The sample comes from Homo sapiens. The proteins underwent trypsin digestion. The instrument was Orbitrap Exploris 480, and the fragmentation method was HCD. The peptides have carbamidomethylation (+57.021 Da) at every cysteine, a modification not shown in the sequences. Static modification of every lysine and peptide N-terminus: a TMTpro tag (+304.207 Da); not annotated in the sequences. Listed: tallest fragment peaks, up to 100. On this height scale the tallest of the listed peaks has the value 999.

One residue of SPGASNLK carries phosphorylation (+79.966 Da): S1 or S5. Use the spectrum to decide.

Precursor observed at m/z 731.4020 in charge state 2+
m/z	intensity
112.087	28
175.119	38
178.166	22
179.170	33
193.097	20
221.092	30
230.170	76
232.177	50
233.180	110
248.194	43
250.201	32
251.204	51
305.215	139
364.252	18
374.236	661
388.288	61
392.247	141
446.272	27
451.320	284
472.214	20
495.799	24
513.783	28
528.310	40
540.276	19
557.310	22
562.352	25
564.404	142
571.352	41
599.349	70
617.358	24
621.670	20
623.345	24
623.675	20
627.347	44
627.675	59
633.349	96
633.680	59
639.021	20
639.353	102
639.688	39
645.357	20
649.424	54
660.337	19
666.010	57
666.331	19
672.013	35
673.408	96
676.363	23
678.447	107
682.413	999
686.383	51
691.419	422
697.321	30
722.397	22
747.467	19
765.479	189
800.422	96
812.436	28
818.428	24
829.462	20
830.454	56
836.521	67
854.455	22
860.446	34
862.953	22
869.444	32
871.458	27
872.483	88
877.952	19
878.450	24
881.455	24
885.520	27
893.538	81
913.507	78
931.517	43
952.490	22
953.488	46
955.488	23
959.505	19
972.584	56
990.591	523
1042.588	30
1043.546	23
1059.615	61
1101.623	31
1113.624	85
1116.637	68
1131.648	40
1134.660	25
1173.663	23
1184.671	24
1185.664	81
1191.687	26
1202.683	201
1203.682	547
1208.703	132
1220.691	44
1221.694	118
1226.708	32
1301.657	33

A fit to y4 at 765.479, y6 at 893.538 and y7 at 990.591 is obtained with S1 and not with S5. site: S1 | peptide: S(+79.97)PGASNLK.

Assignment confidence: confident
Fragment assignments:
451.320,y1
564.404,y2
678.447,y3
765.479,y4
836.521,y5
893.538,y6
990.591,y7
495.799,y7^2
472.214,b1
697.321,b4
747.467,y4-18
374.236,y4-18^2
972.584,y7-18
528.310,b3-98
599.349,b4-98
686.383,b5-98
800.422,b6-98
913.507,b7-98
682.413,prec-98^2
722.397,prec-18^2
540.276,PGASNL internal
305.215,whole tag